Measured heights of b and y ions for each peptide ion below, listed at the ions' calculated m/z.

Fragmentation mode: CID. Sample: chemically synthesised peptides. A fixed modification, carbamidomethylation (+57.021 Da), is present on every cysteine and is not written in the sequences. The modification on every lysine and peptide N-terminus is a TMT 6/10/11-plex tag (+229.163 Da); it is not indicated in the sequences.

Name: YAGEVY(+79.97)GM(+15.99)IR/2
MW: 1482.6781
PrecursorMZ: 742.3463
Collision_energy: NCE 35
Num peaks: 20
288.203 17 y(2)
368.148 2 y(5)^2
393.234 82 b(1)
435.238 4 y(3)
464.271 72 b(2)
482.204 1 y(7)^2
492.260 9 y(4)
521.292 27 b(3)
546.233 2 y(9)^2
650.335 100 b(4)
735.290 23 y(5)
749.403 33 b(5)
834.358 43 y(6)
963.401 4 y(7)
992.433 32 b(6)
1020.422 73 y(8)
1049.454 23 b(7)
1091.459 66 y(9)
1196.490 28 b(8)
1309.574 38 b(9)

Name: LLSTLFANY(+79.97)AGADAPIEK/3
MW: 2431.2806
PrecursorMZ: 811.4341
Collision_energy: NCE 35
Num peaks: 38
343.254 5 b(1)
358.231 19 y(4)^2
376.276 37 y(1)
393.750 8 y(5)^2
451.263 1 y(6)^2
456.338 6 b(2)
486.782 5 y(7)^2
505.318 22 y(2)
515.293 7 y(8)^2
543.370 5 b(3)
550.811 6 y(9)^2
618.402 20 y(3)
644.418 9 b(4)
672.326 16 y(10)^2
715.455 100 y(4)
729.347 27 y(11)^2
757.502 34 b(5)
764.866 29 y(12)^2
786.492 37 y(5)
838.400 8 y(13)^2
894.942 6 y(14)^2
901.519 16 y(6)
904.570 14 b(6)
945.466 11 y(15)^2
972.556 7 y(7)
975.608 13 b(7)
988.982 4 y(16)^2
1029.578 18 y(8)
1045.524 4 y(17)^2
1089.651 8 b(8)
1100.615 6 y(9)
1332.680 13 b(9)
1343.645 1 y(10)
1403.717 7 b(10)
1460.739 2 b(11)
1531.776 1 b(12)
1646.803 2 b(13)
1717.840 4 b(14)

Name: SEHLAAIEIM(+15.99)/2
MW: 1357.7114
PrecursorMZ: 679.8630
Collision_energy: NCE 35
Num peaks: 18
279.137 9 y(2)
384.216 5 b(5)^2
408.180 3 y(3)
419.735 14 b(6)^2
476.277 10 b(7)^2
521.264 5 y(4)
540.798 100 b(8)^2
583.304 11 b(3)
592.301 3 y(5)
597.340 56 b(9)^2
663.338 2 y(6)
696.388 6 b(4)
767.425 9 b(5)
776.422 1 y(7)
838.462 14 b(6)
951.546 26 b(7)
1080.589 17 b(8)
1193.673 3 b(9)

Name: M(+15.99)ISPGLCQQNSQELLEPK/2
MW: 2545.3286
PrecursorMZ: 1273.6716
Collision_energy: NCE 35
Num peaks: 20
376.276 4 y(1)
473.328 100 y(2)
490.290 12 b(2)
577.322 12 b(3)
602.371 17 y(3)
715.455 12 y(4)
828.539 17 y(5)
844.480 8 b(6)
957.582 8 y(6)
985.514 17 y(15)^2
1085.640 8 y(7)
1132.569 4 b(8)
1172.672 12 y(8)
1286.715 4 y(9)
1414.774 4 y(10)
1702.863 8 y(12)
1718.804 4 b(13)
1831.888 4 b(14)
1944.972 8 b(15)
1970.021 17 y(15)